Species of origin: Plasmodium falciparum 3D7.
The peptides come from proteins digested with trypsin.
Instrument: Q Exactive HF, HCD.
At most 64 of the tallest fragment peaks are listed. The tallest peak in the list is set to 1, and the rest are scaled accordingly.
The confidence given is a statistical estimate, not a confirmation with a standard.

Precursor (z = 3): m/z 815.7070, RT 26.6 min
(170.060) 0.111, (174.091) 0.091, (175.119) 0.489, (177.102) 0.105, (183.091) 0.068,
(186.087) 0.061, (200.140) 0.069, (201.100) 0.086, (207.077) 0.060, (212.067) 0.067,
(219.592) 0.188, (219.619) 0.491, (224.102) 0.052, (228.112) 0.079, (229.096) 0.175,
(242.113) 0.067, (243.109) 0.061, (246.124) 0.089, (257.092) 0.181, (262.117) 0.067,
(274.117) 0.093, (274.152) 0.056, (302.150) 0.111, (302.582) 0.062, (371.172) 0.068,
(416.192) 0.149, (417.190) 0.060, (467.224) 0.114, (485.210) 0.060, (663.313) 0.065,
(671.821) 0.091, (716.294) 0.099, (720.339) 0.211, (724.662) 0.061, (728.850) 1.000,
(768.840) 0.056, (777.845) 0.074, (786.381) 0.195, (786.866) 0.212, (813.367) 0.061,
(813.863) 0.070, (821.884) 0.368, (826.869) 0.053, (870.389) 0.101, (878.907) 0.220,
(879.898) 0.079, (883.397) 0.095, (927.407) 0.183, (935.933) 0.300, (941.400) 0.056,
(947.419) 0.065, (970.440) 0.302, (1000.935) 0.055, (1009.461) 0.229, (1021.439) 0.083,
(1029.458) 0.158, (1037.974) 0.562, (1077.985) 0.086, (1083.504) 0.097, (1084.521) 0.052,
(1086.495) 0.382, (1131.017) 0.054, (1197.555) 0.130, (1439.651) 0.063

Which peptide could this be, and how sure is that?
WSPGFNNADNQNLSYNRYER
Probability correct: 99%

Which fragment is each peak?
175.119 -> y(1); 186.087 -> int(NA); 224.102 -> int(SPG-H2O); 242.113 -> int(SPG); 243.109 -> int(NQ); 246.124 -> a(2); 262.117 -> int(FN); 274.117 -> b(2); 302.150 -> int(PGF); 371.172 -> b(3); 416.192 -> int(PGFN); 467.224 -> y(3); 663.313 -> y(10)-NH3++; 671.821 -> y(10)++; 720.339 -> y(5)-NH3; 724.662 -> y(18)+++; 728.850 -> y(11)++; 777.845 -> y(12)-NH3++; 813.367 -> y(13)-NH3++; 813.863 -> y(13)-NH3++ 13C; 821.884 -> y(13)++; 870.389 -> y(14)-NH3++; 878.907 -> y(14)++; 883.397 -> y(6)-NH3; 927.407 -> y(15)-NH3++; 935.933 -> y(15)++; 970.440 -> y(7)-NH3; 1000.935 -> y(16)-NH3++; 1009.461 -> y(16)++; 1029.458 -> y(17)-NH3++; 1037.974 -> y(17)++; 1077.985 -> y(18)-NH3++; 1086.495 -> y(18)++; 1197.555 -> y(9)-NH3; 1439.651 -> y(11)-NH3